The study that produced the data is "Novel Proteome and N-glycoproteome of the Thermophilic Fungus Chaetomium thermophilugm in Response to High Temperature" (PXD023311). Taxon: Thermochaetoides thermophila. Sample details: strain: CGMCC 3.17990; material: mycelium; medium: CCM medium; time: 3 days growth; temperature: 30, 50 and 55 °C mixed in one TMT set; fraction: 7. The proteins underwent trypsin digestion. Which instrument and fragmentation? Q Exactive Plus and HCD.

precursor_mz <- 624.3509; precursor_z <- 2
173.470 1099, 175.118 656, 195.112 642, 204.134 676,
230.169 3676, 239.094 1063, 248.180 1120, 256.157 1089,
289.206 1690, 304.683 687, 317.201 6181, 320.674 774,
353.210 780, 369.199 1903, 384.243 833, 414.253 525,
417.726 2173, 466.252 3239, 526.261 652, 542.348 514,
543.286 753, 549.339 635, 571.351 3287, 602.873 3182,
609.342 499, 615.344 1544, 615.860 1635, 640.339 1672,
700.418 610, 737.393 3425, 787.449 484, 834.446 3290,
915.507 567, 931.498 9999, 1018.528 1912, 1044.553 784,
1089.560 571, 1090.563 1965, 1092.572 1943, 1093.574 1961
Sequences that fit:
1. (tmt)-SPPPPPPSSR (99%)
Molecular formula: C53[13C]4H91N14[15N]O16; Monoisotopic mass: 1246.6873 Da; Backbone bonds with an ion: 6 of 9; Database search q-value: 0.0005; Organism: Chaetomium thermophilum
Marked peaks:
mz,ion
931.498,y9
317.201,b1
230.169,intact tag
737.393,y7
834.446,y8
466.252,y9++
417.726,y8++
369.199,y7++
289.206,a1
640.339,y6
615.344,parent-H2O++
320.674,y6++
543.286,y5
175.118,y1
526.261,y5-NH3
195.112,internal PP
414.253,b2